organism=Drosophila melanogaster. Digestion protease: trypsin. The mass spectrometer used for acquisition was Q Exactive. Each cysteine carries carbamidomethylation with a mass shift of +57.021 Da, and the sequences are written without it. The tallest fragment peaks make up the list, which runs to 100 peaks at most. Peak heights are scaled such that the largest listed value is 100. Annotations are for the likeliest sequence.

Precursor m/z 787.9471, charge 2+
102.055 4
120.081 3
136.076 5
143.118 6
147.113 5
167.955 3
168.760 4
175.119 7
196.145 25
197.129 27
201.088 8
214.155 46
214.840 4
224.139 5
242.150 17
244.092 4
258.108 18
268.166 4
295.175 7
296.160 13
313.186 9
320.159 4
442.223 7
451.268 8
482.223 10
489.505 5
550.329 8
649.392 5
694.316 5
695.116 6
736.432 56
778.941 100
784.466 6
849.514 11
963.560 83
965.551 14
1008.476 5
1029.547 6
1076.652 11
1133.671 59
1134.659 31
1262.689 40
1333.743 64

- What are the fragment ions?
  175.12 -> y1; 451.27 -> y3; 550.33 -> y4; 649.39 -> y5; 736.43 -> y6; 849.51 -> y7; 963.56 -> y8; 1076.65 -> y9; 1133.67 -> y10; 1262.69 -> y11; 1333.74 -> y12; 242.15 -> b2; 313.19 -> b3; 442.22 -> b4; 224.14 -> b2-H2O; 295.18 -> b3-H2O; 296.16 -> b3-NH3; 482.22 -> b5-NH3; 214.16 -> a2; 778.94 -> precursor-H2O 2+; 201.09 -> internal AE; 258.11 -> internal AEG; 102.06 -> E immonium; 136.08 -> Y immonium

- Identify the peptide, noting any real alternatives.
  QLAEGINISVVYLR [high]

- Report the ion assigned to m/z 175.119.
  m/z 175.119 corresponds to y1, i.e. the last residue (R), charge 1+.

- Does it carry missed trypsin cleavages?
  No missed cleavages.

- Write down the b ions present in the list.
  b2, b3 and b4.